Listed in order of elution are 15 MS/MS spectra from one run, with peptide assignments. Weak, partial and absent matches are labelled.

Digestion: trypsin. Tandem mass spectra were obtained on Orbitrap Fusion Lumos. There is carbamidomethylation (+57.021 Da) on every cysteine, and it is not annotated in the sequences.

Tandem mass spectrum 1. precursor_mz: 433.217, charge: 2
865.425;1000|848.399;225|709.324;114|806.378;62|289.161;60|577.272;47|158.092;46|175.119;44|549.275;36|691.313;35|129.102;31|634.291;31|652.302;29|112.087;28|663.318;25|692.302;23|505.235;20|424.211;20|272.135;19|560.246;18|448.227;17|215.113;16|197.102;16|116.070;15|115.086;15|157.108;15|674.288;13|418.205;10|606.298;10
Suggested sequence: RGFSEGGR
Confidence in the match: 99%
Competing matches: -
Monoisotopic mass: 864.4202 Da; Share of listed intensity explained: 83%
What each peak is: imm. R-17 (112.087) | y1-18 (157.108) | y1-17 (158.092) | y1 (175.119) | b2-17 (197.102) | y2-17 (215.113) | y3-17 (272.135) | y3 (289.161) | y4 (418.205) | prec-18^2 (424.211) | b4 (448.227) | y5 (505.235) | a5 (549.275) | b5-17 (560.246) | b5 (577.272) | a6 (606.298) | b6 (634.291) | y6 (652.302) | a7 (663.318) | b7-17 (674.288) | b7 (691.313) | y7-17 (692.302) | y7 (709.324) | prec (865.425)

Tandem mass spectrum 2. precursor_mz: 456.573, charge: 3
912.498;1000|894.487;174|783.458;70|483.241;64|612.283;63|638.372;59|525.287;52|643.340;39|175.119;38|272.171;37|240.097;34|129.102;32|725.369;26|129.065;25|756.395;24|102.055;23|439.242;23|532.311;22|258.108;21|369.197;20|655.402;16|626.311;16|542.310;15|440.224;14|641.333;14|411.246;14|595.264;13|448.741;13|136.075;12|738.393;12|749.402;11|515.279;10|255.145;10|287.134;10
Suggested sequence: KVETGQIENGHR
Confidence in the match: 90%
Competing matches: -
Monoisotopic mass: 1366.6953 Da; Share of listed intensity explained: 15%
What each peak is: imm. E (102.055) | y1 (175.119) | y3 (369.197) | y4 (483.241) | b5 (515.279) | y5 (612.283) | b6-17 (626.311) | b6 (643.340) | y6 (725.369)

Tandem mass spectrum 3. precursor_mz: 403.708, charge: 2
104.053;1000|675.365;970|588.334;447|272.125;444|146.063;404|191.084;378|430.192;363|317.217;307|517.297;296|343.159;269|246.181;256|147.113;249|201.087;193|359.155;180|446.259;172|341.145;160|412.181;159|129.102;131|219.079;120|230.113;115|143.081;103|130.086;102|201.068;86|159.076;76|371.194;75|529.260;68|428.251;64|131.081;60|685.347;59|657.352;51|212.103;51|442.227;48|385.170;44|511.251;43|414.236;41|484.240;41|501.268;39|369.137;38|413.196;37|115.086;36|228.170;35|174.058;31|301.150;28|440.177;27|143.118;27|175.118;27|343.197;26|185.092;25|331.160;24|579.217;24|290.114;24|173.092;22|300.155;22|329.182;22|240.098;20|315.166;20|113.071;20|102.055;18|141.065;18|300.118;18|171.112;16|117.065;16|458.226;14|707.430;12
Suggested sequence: MSAAEAVK
Confidence in the match: 99%
Competing matches: -
Monoisotopic mass: 805.4004 Da; Share of listed intensity explained: 77%
What each peak is: imm. E (102.055) | imm. M (104.053) | AA-28 internal (115.086) | y1-18 (129.102) | y1-17 (130.086) | SA-28 internal (131.081) | SA-18 internal (141.065) | AA internal (143.081) | AV-28 internal (143.118) | y1 (147.113) | SA internal (159.076) | AV internal (171.112) | AE-28 internal (173.092) | a2 (191.084) | b2-18 (201.068) | AE internal (201.087) | SAA-18 internal (212.103) | b2 (219.079) | y2-18 (228.170) | SAA internal (230.113) | y2 (246.181) | AAE internal (272.125) | b3 (290.114) | EAV internal (300.155) | y3 (317.217) | y7-18^2 (329.182) | AAEA internal (343.159) | SAAE internal (359.155) | AEAV internal (371.194) | y4-18 (428.251) | y4 (446.259) | y5 (517.297) | y6 (588.334) | y7-18 (657.352) | y7 (675.365)

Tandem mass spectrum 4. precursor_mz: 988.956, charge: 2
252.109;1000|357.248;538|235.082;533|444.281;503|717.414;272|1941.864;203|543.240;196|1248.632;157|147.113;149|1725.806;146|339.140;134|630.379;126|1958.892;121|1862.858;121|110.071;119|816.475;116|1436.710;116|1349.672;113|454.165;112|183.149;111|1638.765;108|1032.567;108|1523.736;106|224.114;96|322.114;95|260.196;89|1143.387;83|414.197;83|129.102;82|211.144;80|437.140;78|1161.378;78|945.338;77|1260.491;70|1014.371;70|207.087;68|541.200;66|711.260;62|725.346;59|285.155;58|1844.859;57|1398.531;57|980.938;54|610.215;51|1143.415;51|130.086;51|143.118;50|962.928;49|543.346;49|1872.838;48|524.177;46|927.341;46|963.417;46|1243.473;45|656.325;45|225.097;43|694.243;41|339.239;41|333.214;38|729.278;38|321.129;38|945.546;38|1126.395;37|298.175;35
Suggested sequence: NHSDSSTSESEVSSVSPLK
Confidence in the match: 80%
Competing matches: NHSDSSTSESEVSSVSPIK 20%
These differ only by I and L, which have the same mass.
What each peak is (first sequence): imm. H (110.071) | y1-18 (129.102) | y1-17 (130.086) | y1 (147.113) | PL-28 internal (183.149) | HS-18 internal (207.087) | PL internal (211.144) | a2 (224.114) | HS internal (225.097) | b2-17 (235.082) | b2 (252.109) | y2 (260.196) | SPL internal (298.175) | b3-18 (321.129) | b3-17 (322.114) | b3 (339.140) | y3-18 (339.239) | y3 (357.248) | b4-17 (437.140) | y4 (444.281) | b4 (454.165) | b5-17 (524.177) | b5 (541.200) | y5 (543.346) | b6-18 (610.215) | y6 (630.379) | b7-18 (711.260) | y7 (717.414) | b7 (729.278) | y8 (816.475) | b9-18 (927.341) | b9 (945.338) | b10-18 (1014.371) | y10 (1032.567) | b11-18 (1143.415) | b12-17 (1243.473) | y12 (1248.632) | b12 (1260.491) | y13 (1349.672) | y14 (1436.710) | y15 (1523.736) | y16 (1638.765) | y17 (1725.806) | y18-18 (1844.859) | y18 (1862.858)

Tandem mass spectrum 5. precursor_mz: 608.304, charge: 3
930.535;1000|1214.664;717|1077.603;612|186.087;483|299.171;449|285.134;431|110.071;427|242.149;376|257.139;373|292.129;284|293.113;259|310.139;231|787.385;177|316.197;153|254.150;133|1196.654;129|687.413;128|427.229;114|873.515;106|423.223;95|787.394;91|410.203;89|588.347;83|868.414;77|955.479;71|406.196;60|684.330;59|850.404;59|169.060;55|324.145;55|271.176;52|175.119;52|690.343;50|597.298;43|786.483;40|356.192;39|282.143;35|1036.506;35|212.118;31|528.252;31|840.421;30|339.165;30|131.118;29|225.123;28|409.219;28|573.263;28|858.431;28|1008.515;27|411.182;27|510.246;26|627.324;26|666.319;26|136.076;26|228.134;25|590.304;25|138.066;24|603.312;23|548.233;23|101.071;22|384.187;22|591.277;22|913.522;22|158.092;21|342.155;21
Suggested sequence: ERVPDSPSPAPSLEEGR
Confidence in the match: 90%
Competing matches: -
Monoisotopic mass: 1821.8857 Da; Share of listed intensity explained: 9%
What each peak is: y1-17 (158.092) | y1 (175.119) | b10-17^2 (510.246) | b5 (597.298) | y5 (603.312) | b6-18 (666.319) | b6 (684.330) | y6 (690.343) | y7 (787.394) | y8-18 (840.421) | b8-18 (850.404) | y8 (858.431) | b8 (868.414) | y9 (955.479) | a10 (1008.515) | b10 (1036.506)

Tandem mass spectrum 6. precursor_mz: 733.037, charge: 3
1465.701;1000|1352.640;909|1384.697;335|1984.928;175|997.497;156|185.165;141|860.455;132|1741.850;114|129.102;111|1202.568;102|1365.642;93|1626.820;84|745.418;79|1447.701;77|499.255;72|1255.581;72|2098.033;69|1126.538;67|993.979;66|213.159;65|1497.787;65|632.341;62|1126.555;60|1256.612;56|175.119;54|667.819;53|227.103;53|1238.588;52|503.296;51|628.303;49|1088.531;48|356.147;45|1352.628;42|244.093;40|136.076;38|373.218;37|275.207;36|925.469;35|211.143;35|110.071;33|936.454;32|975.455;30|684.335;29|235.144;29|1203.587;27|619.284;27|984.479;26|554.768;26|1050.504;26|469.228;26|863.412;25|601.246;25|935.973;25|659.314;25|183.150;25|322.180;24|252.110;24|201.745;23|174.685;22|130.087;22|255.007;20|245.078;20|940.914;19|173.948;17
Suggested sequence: VLNEDELPSVRPEEEGEKK
Confidence in the match: 99%
Competing matches: -
Monoisotopic mass: 2196.0910 Da; Share of listed intensity explained: 27%
What each peak is: y1-18 (129.102) | y1-17 (130.087) | a2 (185.165) | b2 (213.159) | y2 (275.207) | PEE internal (356.147) | y12-17^2 (684.335) | y16^2 (935.973) | y17-17^2 (984.479) | b9 (997.497) | y12 (1384.697) | y13 (1497.787) | y14 (1626.820) | y15 (1741.850) | y17 (1984.928) | y18 (2098.033)

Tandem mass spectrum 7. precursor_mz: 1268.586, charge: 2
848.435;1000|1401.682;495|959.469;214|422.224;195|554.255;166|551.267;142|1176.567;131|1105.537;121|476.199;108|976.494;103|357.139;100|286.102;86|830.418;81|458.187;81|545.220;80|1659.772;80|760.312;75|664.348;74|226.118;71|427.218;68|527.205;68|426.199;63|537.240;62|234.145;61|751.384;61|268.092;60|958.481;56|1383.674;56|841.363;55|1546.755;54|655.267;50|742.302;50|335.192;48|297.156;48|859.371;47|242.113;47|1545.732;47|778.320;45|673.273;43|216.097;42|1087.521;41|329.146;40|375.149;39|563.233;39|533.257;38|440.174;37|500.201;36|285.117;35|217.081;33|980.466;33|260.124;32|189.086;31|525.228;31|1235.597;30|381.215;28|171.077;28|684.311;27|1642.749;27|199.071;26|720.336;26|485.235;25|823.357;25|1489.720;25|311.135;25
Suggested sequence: DTSATSQSVNGSPQAEQPSLESTSK
Confidence in the match: 99%
Competing matches: -
Monoisotopic mass: 2535.1572 Da; Share of listed intensity explained: 85%
What each peak is: a2 (189.086) | b2-18 (199.071) | SQ internal (216.097) | b2 (217.081) | PQ internal (226.118) | y2 (234.145) | GSP internal (242.113) | TSA internal (260.124) | b3-18 (286.102) | PQA internal (297.156) | QAE-18 internal (311.135) | QAE internal (329.146) | y3 (335.192) | b4-18 (357.139) | b4 (375.149) | y4 (422.224) | PQAE internal (426.199) | PSLE internal (427.218) | b5-18 (458.187) | b5 (476.199) | y5-18 (533.257) | b6-18 (545.220) | y5 (551.267) | PQAEQ internal (554.255) | b6 (563.233) | y6 (664.348) | b7-18 (673.273) | y7 (751.384) | b8-18 (760.312) | b8 (778.320) | y8-18 (830.418) | y8 (848.435) | b9-18 (859.371) | y9-18 (958.481) | y9-17 (959.469) | y9 (976.494) | y10-18 (1087.521) | y10 (1105.537) | y11 (1176.567) | y13-18 (1383.674) | y13 (1401.682) | y15 (1545.732) | y16-17 (1642.749) | y16 (1659.772)

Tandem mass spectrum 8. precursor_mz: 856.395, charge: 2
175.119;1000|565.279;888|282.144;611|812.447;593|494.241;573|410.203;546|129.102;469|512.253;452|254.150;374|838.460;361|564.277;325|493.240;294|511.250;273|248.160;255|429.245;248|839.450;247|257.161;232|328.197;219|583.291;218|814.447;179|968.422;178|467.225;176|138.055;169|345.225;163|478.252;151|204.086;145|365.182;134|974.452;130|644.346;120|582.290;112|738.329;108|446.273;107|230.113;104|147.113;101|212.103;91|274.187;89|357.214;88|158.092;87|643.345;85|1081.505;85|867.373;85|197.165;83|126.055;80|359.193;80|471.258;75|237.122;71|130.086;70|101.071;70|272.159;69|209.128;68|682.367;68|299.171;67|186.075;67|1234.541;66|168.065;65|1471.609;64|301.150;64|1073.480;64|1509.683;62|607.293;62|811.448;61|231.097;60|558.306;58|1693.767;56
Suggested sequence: KIDNCLTEMETETK
Confidence in the match: 90%
Competing matches: -
Monoisotopic mass: 1710.7804 Da; Share of listed intensity explained: 16%
What each peak is: y1-18 (129.102) | y1-17 (130.086) | y1 (147.113) | y2 (248.160) | b3 (357.214) | y3-18 (359.193) | b4 (471.258) | y4 (478.252) | y5 (607.293) | y6 (738.329) | y7 (867.373) | y8 (968.422) | b8 (974.452) | y9 (1081.505) | b10 (1234.541)

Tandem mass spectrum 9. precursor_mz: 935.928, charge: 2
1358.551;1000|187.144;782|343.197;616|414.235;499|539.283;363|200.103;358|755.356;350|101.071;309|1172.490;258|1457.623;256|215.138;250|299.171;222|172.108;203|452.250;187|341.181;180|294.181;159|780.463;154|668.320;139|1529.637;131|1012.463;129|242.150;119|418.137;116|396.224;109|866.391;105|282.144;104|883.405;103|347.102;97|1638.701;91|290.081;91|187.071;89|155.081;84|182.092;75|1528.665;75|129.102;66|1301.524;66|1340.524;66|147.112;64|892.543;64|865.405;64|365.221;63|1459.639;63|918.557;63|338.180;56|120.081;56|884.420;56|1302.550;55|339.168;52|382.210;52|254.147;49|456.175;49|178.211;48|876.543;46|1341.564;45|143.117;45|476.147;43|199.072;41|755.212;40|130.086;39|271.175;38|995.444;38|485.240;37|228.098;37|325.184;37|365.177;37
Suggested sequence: TIQAVGECEQSESSAFK
Confidence in the match: 99%
Competing matches: -
Monoisotopic mass: 1869.8415 Da; Share of listed intensity explained: 82%
What each peak is: imm. Q (101.071) | imm. F (120.081) | y1-18 (129.102) | y1-17 (130.086) | y1 (147.112) | QA-28 internal (172.108) | GE internal (187.071) | a2 (187.144) | QA internal (200.103) | b2 (215.138) | IQ internal (242.150) | EC internal (290.081) | y2 (294.181) | QAV internal (299.171) | b3-18 (325.184) | b3 (343.197) | GEC internal (347.102) | y3 (365.221) | b4-18 (396.224) | b4 (414.235) | CEQ internal (418.137) | y4 (452.250) | GECE internal (476.147) | y5 (539.283) | y6 (668.320) | y7 (755.356) | y8-18 (865.405) | y8-17 (866.391) | y8 (883.405) | y9-17 (995.444) | y9 (1012.463) | y10 (1172.490) | y11 (1301.524) | y12-18 (1340.524) | y12 (1358.551) | y13 (1457.623) | y14 (1528.665) | y15-18 (1638.701)

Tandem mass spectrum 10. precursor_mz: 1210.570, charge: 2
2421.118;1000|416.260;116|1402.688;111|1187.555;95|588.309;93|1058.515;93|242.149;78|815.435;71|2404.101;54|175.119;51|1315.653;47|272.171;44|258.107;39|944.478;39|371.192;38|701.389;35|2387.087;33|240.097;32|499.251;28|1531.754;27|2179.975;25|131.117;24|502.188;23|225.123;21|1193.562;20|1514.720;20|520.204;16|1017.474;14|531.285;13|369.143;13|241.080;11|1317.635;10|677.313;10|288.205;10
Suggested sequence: LQEQFDEQSKENENIGDQLR
Confidence in the match: 99%
Competing matches: -
Monoisotopic mass: 2419.1252 Da; Share of listed intensity explained: 41%
What each peak is: y1 (175.119) | b2-17 (225.123) | b2 (242.149) | y2 (288.205) | b3 (371.192) | y3 (416.260) | b4 (499.251) | EQFD internal (520.204) | y4 (531.285) | y5 (588.309) | y6 (701.389) | y7 (815.435) | y8 (944.478) | y9 (1058.515) | y10 (1187.555) | y11 (1315.653) | y12 (1402.688)

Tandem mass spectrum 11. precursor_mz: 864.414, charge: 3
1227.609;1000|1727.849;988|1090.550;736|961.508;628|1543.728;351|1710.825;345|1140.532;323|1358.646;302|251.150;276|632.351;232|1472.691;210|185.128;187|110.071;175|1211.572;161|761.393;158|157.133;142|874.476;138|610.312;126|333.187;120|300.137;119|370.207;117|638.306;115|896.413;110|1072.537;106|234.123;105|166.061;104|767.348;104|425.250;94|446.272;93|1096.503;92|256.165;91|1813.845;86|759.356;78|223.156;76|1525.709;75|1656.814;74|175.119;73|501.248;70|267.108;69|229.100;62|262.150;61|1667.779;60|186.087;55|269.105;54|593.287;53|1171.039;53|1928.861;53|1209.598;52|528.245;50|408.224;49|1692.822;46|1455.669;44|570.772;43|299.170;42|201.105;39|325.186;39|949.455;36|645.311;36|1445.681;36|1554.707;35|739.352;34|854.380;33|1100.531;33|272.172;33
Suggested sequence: LHPMAIDGPVDSFAPFHNVNCPR
Confidence in the match: 99%
Competing matches: -
Monoisotopic mass: 2590.2209 Da; Share of listed intensity explained: 20%
What each peak is: imm. H (110.071) | y1 (175.119) | a2 (223.156) | b2 (251.150) | y2 (272.172) | y9^2 (570.772) | y5 (645.311) | y6 (759.356) | y7 (896.413) | y9 (1140.532) | y21^2 (1171.039) | y10 (1211.572) | y11 (1358.646) | y12 (1445.681) | y16 (1813.845) | y17 (1928.861)
Likely co-fragmented peptide: ALANMHESLEWLASR/2 at m/z 864.43, with b2 (185.128) | b3 (256.165) | y2 (262.150) | y3 (333.187) | b4 (370.207) | y4 (446.272) | b5 (501.248) | y5 (632.351) | b6 (638.306) | y6 (761.393) | b7 (767.348) | b8 (854.380) | y7 (874.476) | y8 (961.508) | y9 (1090.550) | b10 (1096.503) | y10 (1227.609) | y12 (1472.691) | y13 (1543.728) | y14 (1656.814)

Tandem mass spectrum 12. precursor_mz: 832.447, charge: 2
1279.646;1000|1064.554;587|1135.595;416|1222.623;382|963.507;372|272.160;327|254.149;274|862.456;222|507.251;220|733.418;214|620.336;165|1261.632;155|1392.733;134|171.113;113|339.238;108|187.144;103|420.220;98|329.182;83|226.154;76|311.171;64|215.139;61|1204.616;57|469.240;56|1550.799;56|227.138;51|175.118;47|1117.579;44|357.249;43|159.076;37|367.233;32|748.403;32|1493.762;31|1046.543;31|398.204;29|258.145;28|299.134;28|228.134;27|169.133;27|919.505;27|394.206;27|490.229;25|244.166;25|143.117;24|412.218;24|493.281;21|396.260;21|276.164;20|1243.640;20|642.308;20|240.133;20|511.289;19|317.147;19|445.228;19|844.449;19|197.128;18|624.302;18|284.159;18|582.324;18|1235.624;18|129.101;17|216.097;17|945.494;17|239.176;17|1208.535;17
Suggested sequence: IGTLGSATTELLSGSTR
Confidence in the match: 99%
Competing matches: -
Monoisotopic mass: 1662.8788 Da; Share of listed intensity explained: 87%
What each peak is: a2 (143.117) | GT internal (159.076) | b2 (171.113) | y1 (175.118) | TL-28 internal (187.144) | TL-18 internal (197.128) | TL internal (215.139) | GSA internal (216.097) | LGS-18 internal (240.133) | a3 (244.166) | b3-18 (254.149) | LGS internal (258.145) | b3 (272.160) | y2 (276.164) | GSAT internal (317.147) | GTLG internal (329.182) | b4-18 (367.233) | y4 (420.220) | TTEL internal (445.228) | y5-17 (490.229) | y5 (507.251) | b6-18 (511.289) | b7-18 (582.324) | y6 (620.336) | y7 (733.418) | y8-18 (844.449) | y8 (862.456) | y9-18 (945.494) | y9 (963.507) | y10-18 (1046.543) | y10 (1064.554) | y11-18 (1117.579) | y11 (1135.595) | y12-18 (1204.616) | y12 (1222.623) | y13-18 (1261.632) | y13 (1279.646) | y14 (1392.733) | y16 (1550.799)

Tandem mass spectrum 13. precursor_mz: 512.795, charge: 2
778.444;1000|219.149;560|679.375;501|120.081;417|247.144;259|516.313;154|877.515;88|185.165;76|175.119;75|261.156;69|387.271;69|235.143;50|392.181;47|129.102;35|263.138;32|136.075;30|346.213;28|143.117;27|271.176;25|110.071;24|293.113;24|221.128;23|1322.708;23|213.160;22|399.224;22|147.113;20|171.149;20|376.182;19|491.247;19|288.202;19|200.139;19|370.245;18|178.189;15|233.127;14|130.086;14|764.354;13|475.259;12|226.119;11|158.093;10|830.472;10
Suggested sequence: FVVYEVLR
Confidence in the match: 99%
Competing matches: -
Monoisotopic mass: 1023.5753 Da; Share of listed intensity explained: 90%
What each peak is: imm. F (120.081) | imm. Y (136.075) | y1-17 (158.093) | y1 (175.119) | VL-28 internal (185.165) | VL internal (213.160) | a2 (219.149) | VY-28 internal (235.143) | b2 (247.144) | VY internal (263.138) | y2-17 (271.176) | y2 (288.202) | YE internal (293.113) | b3 (346.213) | y3-17 (370.245) | y3 (387.271) | VYE internal (392.181) | VVYE internal (491.247) | y4 (516.313) | y5 (679.375) | y6 (778.444) | y7 (877.515)

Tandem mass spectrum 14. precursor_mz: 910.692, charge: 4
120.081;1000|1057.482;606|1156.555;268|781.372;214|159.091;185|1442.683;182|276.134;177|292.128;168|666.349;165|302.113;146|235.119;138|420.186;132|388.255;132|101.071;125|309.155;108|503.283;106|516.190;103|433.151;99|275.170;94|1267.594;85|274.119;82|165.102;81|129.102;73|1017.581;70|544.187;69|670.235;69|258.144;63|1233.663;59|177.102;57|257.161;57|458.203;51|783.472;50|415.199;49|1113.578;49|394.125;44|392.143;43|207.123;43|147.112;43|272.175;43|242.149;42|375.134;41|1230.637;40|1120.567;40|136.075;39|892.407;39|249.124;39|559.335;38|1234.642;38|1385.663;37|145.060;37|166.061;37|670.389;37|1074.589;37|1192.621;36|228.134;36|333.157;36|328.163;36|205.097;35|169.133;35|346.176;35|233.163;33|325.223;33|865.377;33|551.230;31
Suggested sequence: SGFQMDWLSEPHPVKPTFIGTQVFEDYDLQK
Confidence in the match: 90%
Competing matches: -
Monoisotopic mass: 3638.7392 Da; Share of listed intensity explained: 83%
What each peak is: imm. Q (101.071) | imm. F (120.081) | y1-18 (129.102) | imm. Y (136.075) | b2 (145.060) | y1 (147.112) | imm. W (159.091) | GF-28 internal (177.102) | GF internal (205.097) | PH-28 internal (207.123) | QV internal (228.134) | PH internal (235.119) | LQ internal (242.149) | TF internal (249.124) | y2-18 (257.161) | y2-17 (258.144) | b3-18 (274.119) | y2 (275.170) | FQ internal (276.134) | b3 (292.128) | DW internal (302.113) | PVK internal (325.223) | PTF-18 internal (328.163) | GFQ internal (333.157) | PTF internal (346.176) | QMD internal (375.134) | y3 (388.255) | FED internal (392.143) | DYD internal (394.125) | DWL internal (415.199) | b4 (420.186) | MDW internal (433.151) | y4 (503.283) | b5 (551.230) | PHPVK internal (559.335) | y5 (666.349) | PVKPTF internal (670.389) | y6 (781.372) | y7-18 (892.407) | y8 (1057.482) | y9 (1156.555) | y10-17 (1267.594) | y11 (1385.663) | y12 (1442.683)

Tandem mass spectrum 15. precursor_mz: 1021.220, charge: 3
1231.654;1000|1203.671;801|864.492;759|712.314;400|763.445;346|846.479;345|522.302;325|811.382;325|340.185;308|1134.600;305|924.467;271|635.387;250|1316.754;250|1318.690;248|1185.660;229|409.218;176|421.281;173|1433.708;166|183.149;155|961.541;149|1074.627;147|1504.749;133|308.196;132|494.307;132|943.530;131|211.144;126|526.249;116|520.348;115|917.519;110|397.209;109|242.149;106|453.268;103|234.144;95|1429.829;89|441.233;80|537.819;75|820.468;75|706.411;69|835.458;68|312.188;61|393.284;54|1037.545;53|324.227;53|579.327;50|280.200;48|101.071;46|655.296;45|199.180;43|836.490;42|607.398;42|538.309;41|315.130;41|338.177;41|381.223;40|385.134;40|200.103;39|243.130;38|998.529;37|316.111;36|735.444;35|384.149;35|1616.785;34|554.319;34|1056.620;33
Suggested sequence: ALSHILQTPIEIIQADSPPIIVGEEYSK
Confidence in the match: 99%
Competing matches: -
Monoisotopic mass: 3060.6383 Da; Share of listed intensity explained: 91%
What each peak is: imm. Q (101.071) | PI-28 internal (183.149) | QA internal (200.103) | PI internal (211.144) | y2 (234.144) | LQ internal (242.149) | PPI internal (308.196) | QAD internal (315.130) | GEE internal (316.111) | PII internal (324.227) | PIE internal (340.185) | a4 (381.223) | y3 (397.209) | b4 (409.218) | PPII internal (421.281) | TPIE internal (441.233) | PIEI internal (453.268) | a5 (494.307) | PPIIV internal (520.348) | b5 (522.302) | y4 (526.249) | b10^2 (537.819) | b6 (635.387) | y5 (655.296) | b13-18^2 (706.411) | y6 (712.314) | b7 (763.445) | y7 (811.382) | b8-18 (846.479) | b8 (864.492) | y8 (924.467) | b9-18 (943.530) | b9 (961.541) | y9 (1037.545) | b10-18 (1056.620) | b10 (1074.627) | y10 (1134.600) | b11-18 (1185.660) | b11 (1203.671) | y11 (1231.654) | b12 (1316.754) | y12 (1318.690) | b13 (1429.829) | y13 (1433.708) | y14 (1504.749)